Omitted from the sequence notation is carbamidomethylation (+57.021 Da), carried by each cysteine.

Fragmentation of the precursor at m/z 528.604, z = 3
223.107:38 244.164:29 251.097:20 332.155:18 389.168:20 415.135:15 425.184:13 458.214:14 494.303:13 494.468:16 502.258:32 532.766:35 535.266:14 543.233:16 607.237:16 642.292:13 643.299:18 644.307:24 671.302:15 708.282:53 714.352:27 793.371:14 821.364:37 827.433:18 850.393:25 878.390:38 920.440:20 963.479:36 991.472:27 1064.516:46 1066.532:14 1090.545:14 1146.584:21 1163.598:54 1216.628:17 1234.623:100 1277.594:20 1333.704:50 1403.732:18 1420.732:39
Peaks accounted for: 244.164: y_2+, 494.303: y_4+, 963.479: y_8+, 1064.516: y_9+, 532.766: y_9++, 1163.598: y_10+, 1234.623: y_11+, 1333.704: y_12+, 1420.732: y_13+, 1146.584: y_10-NH3+, 1216.628: y_11-H2O+, 1403.732: y_13-NH3+, 332.155: b_3-H2O+, 502.258: b_5-H2O+, 878.390: b_8-H2O+, 223.107: a_2+, 389.168: int(GGHH)
Candidate: YSVAVTW(+31.99)GGHHIPK
Posterior probability: 0.85
Other possibilities: other 0.15
Mods: dioxidation on W7; Matched intensity: 57%; Protein match: Filamin-B (Flnb, Q80X90); Location: 523-536; Species: Mus musculus

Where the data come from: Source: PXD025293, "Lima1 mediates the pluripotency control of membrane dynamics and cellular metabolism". The biological source of the sample is Mus musculus. enzyme=trypsin. Measured on timsTOF Pro. Fragment peaks have been charge-reduced to 1+ wherever their charge could be determined.